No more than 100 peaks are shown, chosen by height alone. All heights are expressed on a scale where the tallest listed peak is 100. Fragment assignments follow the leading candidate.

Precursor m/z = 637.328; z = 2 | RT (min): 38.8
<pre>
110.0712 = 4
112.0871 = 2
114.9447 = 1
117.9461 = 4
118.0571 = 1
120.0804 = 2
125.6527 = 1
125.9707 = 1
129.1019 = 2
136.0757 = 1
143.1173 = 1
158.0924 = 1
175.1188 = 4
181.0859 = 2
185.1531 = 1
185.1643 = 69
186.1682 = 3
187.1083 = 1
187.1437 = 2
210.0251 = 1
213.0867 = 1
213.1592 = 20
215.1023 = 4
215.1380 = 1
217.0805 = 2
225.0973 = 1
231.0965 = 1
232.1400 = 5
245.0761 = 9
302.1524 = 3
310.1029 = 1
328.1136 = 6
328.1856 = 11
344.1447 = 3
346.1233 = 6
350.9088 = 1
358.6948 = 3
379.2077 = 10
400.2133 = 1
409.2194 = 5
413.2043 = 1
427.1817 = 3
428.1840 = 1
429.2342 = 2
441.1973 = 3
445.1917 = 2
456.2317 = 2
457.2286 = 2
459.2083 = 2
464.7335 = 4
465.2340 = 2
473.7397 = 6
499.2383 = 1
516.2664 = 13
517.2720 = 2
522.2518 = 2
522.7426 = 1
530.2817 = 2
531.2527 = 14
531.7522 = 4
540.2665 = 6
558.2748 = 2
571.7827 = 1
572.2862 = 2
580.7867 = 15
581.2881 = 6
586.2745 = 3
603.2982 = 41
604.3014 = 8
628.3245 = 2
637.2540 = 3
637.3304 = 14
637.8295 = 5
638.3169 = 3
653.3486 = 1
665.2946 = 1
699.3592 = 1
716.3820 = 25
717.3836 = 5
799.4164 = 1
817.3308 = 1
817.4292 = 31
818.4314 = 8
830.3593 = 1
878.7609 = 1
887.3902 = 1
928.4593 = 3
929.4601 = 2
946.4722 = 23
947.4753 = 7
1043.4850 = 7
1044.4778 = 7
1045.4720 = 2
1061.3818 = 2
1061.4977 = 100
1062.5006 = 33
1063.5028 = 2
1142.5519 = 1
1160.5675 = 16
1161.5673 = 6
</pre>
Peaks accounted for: y1 (175.1188) | y2 (232.1400) | y3 (379.2077) | y4 (516.2664) | y5 (603.2982) | y5^2+ (302.1524) | y6 (716.3820) | y6^2+ (358.6948) | y7 (817.4292) | y7^2+ (409.2194) | y8 (946.4722) | y8^2+ (473.7397) | y9 (1061.4977) | y9^2+ (531.2527) | y10 (1160.5675) | y10^2+ (580.7867) | b2 (213.1592) | b3 (328.1856) | b4 (457.2286) | b5 (558.2748) | y1-17 (158.0924) | y4-17 (499.2383) | y5-17 (586.2745) | y6-17 (699.3592) | y7-18 (799.4164) | y7-18^2+ (400.2133) | y8-18 (928.4593) | y8-18^2+ (464.7335) | y9-18 (1043.4850) | y9-18^2+ (522.2518) | y9-17^2+ (522.7426) | y10-18 (1142.5519) | y10-18^2+ (571.7827) | b5-18 (540.2665) | b6-18 (653.3486) | a2 (185.1643) | a4 (429.2342) | a5 (530.2817) | p-18^2+ (628.3245) | p^2+ (637.3304) | internal VD-28 (187.1083) | internal TI-28 (187.1437) | internal ET-18 (213.0867) | internal VD (215.1023) | internal TI (215.1380) | internal DE-28 (217.0805) | internal SH (225.0973) | internal ET (231.0965) | internal DE (245.0761) | internal DET-18 (328.1136) | internal VDE (344.1447) | internal DET (346.1233) | internal VDET (445.1917) | internal DETI (459.2083) | immonium H (110.0712) | immonium R-17 (112.0871) | immonium F (120.0804) | a2 13C (186.1682) | y8-18^2+ 13C (465.2340) | y4 13C (517.2720) | y9^2+ 13C (531.7522) | y10-18^2+ 13C (572.2862) | y10^2+ 13C (581.2881) | y5 13C (604.3014) | p^2+ 13C (637.8295) | y6 13C (717.3836) | y7 13C (818.4314) | y8-18 13C (929.4601) | y8 13C (947.4753) | y9 13C (1062.5006) | y9 13C2 (1063.5028) | y10 13C (1161.5673)
Likeliest peptide: IVDETISHFGR [99%]
Modified residues: none
Formula: C56H88N16O18
Calculated mass: 1272.6463 Da
Share of listed intensity explained: 93%
Backbone bonds with an ion: 10 of 10

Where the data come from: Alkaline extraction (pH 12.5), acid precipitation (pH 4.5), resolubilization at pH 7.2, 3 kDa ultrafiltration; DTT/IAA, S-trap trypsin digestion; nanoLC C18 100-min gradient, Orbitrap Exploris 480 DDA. Experimental condition: organism: Brassica napus; material: rapeseed protein isolate; extract: alkaline extraction, acid precipitation, soluble at pH 7.2, ultrafiltration 3 kDa. The protease here was trypsin. Acquisition details: instrument Orbitrap Exploris 480, fragmentation HCD.